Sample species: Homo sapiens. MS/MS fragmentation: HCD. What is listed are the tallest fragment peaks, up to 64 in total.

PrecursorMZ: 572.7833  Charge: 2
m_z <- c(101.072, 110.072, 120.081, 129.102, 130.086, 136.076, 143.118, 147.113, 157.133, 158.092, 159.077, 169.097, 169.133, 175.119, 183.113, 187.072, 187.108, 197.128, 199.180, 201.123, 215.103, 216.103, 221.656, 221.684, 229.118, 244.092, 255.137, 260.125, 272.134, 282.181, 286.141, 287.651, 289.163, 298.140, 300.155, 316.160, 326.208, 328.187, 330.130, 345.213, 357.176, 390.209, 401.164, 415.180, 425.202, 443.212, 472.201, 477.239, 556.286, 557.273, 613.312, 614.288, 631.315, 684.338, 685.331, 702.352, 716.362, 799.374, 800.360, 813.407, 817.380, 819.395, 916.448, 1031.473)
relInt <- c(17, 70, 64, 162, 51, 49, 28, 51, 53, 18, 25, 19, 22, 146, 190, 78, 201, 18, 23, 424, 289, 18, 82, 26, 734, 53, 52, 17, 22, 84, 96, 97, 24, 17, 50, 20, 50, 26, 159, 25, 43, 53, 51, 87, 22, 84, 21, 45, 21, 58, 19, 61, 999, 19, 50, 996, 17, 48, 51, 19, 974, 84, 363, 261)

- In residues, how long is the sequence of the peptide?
  It contains 11 residues.

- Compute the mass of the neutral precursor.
  Multiplying (m/z − 1.00728) by 2 gives a neutral mass of 1143.552 Da.

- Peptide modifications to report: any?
  No, there is none to report.

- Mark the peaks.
  - 175.119: y1
- 289.163: y2
- 390.209: y3
- 477.239: y4
- 287.651: y5++
- 631.315: y6
- 316.160: y6++
- 702.352: y7
- 817.380: y8
- 916.448: y9
- 1031.473: y10
- 229.118: b2
- 328.187: b3
- 443.212: b4
- 158.092: y1-NH3
- 272.134: y2-NH3
- 556.286: y5-H2O
- 557.273: y5-NH3
- 614.288: y6-NH3
- 684.338: y7-H2O
- 685.331: y7-NH3
- 799.374: y8-H2O
- 800.360: y8-NH3
- 425.202: b4-H2O
- 201.123: a2
- 159.077: int. DA-CO
- 187.072: int. DA
- 187.108: int. DV-CO
- 215.103: int. DV
- 244.092: int. DAG
- 286.141: int. VDA
- 330.130: int. DVD
- 401.164: int. DVDA

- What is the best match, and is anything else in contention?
  LDVDAGPSTNR 99%